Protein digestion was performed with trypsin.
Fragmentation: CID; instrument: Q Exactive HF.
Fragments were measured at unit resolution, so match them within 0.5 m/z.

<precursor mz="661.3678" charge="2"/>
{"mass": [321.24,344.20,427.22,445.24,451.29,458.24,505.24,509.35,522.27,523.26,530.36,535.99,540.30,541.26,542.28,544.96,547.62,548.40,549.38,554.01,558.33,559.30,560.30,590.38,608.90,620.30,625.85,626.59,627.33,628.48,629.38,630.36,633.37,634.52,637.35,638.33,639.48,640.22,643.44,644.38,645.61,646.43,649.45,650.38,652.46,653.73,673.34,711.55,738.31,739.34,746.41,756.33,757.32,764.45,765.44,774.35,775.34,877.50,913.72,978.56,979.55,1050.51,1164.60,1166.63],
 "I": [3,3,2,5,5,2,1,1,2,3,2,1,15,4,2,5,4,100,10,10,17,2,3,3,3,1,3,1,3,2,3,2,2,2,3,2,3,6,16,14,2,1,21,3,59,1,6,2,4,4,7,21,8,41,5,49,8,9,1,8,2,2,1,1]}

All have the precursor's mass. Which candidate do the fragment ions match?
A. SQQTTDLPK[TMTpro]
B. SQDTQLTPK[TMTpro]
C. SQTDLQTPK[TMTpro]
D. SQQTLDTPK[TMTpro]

Option D.

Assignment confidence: 99%
Peaks accounted for:
b3	344.20
b4	445.24
y1	451.29
b5-H2O	540.30
y2	548.40
y2 iso1	549.38
y7^2+	554.01
b5	558.33
b5 iso1	559.30
y8-H2O^2+	608.90
y3	649.45
y3 iso1	650.38
parent-H2O^2+	652.46
b6	673.34
b7-H2O	756.33
y4	764.45
y4 iso1	765.44
b7	774.35
b7 iso1	775.34
y5	877.50
y6	978.56
y6 iso1	979.55